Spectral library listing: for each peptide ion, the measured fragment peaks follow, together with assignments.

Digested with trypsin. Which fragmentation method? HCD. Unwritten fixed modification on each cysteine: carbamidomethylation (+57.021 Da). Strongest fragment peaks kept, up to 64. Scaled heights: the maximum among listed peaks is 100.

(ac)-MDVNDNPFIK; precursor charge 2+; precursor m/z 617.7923
129.103:49 [y(1)-H2O]
146.063:58 [a(1)]
147.113:78 [y(1)]
169.097:32
174.058:88 [b(1)]
175.117:38
187.108:100
217.134:28
235.118:50
237.124:78
260.194:25 [y(2)]
289.086:61 [b(2)]
384.553:26
504.319:59 [y(4)]
599.310:43
847.433:80 [y(7)]
1197.295:37
Match confidence: very high, 99%